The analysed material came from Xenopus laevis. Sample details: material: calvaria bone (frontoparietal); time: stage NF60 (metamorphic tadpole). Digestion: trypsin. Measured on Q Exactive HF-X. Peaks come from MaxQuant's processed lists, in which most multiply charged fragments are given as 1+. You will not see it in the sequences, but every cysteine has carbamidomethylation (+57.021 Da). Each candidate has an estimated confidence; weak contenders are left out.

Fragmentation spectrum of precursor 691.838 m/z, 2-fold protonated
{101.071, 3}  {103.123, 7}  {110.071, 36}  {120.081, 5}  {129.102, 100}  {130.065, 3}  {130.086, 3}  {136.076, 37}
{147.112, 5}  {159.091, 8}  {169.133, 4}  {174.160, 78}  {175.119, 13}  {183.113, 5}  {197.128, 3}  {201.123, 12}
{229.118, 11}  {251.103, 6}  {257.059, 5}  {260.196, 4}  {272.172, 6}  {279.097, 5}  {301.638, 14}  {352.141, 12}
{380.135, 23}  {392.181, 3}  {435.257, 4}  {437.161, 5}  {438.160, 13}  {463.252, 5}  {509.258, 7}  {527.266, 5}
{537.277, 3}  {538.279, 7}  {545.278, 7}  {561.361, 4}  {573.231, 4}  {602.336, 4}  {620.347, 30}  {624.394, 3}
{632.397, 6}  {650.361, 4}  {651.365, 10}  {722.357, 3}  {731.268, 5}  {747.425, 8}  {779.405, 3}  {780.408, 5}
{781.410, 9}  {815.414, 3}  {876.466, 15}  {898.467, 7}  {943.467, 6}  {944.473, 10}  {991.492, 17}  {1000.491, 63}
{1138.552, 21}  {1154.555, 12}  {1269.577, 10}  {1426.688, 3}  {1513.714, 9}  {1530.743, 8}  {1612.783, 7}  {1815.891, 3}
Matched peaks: [(129.102, "y1-H2O"), (136.076, "Imm-Y"), (991.492, "y9"), (876.466, "y8"), (1154.555, "y10"), (201.123, "a2"), (229.118, "b2"), (1269.577, "y11"), (747.425, "y7"), (632.397, "y6"), (147.112, "y1"), (260.196, "y2"), (561.361, "y5"), (392.181, "b3"), (130.086, "y1-NH3")]
Best hit: LDYDEDASTLLK
Confidence: very high
Other candidates: n/a
Calculated monoisotopic mass: 1381.6613 Da | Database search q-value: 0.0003 | Species: Xenopus laevis | Order not shown by the fragments: S8-L10